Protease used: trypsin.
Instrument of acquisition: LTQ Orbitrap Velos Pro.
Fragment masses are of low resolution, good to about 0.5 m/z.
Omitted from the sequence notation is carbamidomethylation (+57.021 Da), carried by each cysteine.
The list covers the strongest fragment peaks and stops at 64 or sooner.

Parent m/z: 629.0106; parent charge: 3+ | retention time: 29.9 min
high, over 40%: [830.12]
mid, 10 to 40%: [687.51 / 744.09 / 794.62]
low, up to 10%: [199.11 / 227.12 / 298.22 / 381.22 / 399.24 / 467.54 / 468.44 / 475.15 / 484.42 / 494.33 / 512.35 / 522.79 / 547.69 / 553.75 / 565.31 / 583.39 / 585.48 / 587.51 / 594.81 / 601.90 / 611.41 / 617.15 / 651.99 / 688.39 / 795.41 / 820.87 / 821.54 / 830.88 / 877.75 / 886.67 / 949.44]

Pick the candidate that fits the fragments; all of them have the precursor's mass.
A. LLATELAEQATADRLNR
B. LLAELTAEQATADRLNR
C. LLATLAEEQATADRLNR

C, LLATLAEEQATADRLNR. Counting the matched b and y ions gives 9 for A, 8 for B and 13 for C.

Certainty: 0.99
What each peak is: 199.11 is a2+, 227.12 is b2+, 298.22 is b3+, 399.24 is b4+, 494.33 is b5-H2O+, 512.35 is b5+, 565.31 is b6-H2O+, 583.39 is b6+, 587.51 is y10++, 651.99 is y11++, 687.51 is y12++, 744.09 is y13++, 794.62 is y14++, 820.87 is y15-H2O++, 830.12 is y15++, 886.67 is y16++